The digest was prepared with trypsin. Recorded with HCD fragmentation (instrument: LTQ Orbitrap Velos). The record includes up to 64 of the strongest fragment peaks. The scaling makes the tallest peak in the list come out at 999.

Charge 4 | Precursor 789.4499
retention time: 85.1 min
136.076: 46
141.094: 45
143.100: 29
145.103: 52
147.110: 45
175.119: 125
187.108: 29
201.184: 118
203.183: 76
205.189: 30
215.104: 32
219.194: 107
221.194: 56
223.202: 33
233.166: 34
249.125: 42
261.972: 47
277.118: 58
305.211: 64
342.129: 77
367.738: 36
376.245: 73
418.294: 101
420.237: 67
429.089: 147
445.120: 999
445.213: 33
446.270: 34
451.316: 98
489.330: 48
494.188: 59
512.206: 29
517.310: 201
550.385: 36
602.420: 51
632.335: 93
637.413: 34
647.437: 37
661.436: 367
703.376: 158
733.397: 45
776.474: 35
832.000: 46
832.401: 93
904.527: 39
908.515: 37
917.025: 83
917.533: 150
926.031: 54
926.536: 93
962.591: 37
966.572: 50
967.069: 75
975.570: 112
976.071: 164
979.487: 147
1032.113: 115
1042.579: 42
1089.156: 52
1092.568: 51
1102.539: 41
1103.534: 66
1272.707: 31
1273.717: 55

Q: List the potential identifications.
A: (itraq8)-LGSLTLK(itraq8)PEDSTVLLFEADASALR
How sure: very high
Lower-ranked matches: none in contention

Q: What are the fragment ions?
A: 175.119 [y1], 305.211 [tag ion], 342.129 [internal-PED], 418.294 [b1], 446.270 [y4], 517.310 [y5], 632.335 [y6], 647.437 [internal-TLK(itraq8)], 661.436 [b7 2+], 703.376 [y7], 776.474 [b5], 832.000 [b10 2+], 832.401 [y8], 917.025 [b12-H2O 2+], 917.533 [b12-NH3 2+], 926.031 [b12 2+], 926.536 [b12 2+ M+1], 966.572 [b13-H2O 2+], 967.069 [b13-NH3 2+], 975.570 [b13 2+], 976.071 [b13 2+ M+1], 979.487 [y9], 1032.113 [b14 2+], 1092.568 [y10]

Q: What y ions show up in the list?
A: y1, y4, y5, y6, y7, y8, y9 and y10.